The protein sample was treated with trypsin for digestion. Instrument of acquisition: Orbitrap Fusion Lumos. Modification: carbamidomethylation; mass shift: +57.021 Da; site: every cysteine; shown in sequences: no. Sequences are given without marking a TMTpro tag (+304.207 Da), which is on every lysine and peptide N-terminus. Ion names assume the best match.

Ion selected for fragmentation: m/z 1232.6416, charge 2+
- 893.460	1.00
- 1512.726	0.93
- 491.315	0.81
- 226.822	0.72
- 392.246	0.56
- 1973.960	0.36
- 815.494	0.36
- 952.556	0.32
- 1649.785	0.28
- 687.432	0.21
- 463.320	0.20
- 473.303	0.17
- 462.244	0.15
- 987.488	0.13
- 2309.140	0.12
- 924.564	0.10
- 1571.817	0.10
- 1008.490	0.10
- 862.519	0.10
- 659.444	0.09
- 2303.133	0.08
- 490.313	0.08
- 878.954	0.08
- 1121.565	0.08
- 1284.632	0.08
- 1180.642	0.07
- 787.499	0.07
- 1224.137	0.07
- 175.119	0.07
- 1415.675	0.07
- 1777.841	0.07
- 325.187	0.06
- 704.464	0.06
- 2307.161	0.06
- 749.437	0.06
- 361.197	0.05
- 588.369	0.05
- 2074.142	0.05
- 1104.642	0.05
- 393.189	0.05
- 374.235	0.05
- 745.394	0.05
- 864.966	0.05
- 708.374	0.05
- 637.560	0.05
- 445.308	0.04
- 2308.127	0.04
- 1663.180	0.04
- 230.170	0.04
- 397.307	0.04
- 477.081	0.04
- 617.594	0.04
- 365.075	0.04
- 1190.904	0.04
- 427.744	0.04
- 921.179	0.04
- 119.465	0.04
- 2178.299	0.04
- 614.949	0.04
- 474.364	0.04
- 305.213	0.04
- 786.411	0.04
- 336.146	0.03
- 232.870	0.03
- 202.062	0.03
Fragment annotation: [(175.119, "y1"), (305.213, "cleaved tag"), (325.187, "int(PVQ)"), (361.197, "y2"), (392.246, "b1"), (462.244, "y3"), (463.320, "a2"), (473.303, "b2-H2O"), (491.315, "b2"), (588.369, "b3"), (659.444, "a4"), (687.432, "b4"), (708.374, "y5"), (786.411, "b11^2+"), (787.499, "a5"), (815.494, "b5"), (878.954, "b13^2+"), (893.460, "y7"), (952.556, "b6"), (987.488, "y16^2+"), (1008.490, "y8"), (1121.565, "y9"), (1180.642, "b8"), (1224.137, "parent-NH3^2+"), (1284.632, "y10"), (1415.675, "y11"), (1512.726, "y12"), (1571.817, "b11"), (1649.785, "y13"), (1777.841, "y14"), (1973.960, "y16")]
Top hit: SVPVQHPMYIDGQFVTWR
Confidence in the match: high, 99%
Runners-up: none
Mods: only the fixed ones
Molecular formula: C108[13C]7H171N27[15N]2O29S
Intensity explained: 73%
Bonds covered: 15 of 17
Order not fixed by the main ion series: G12-Q13, F14-V15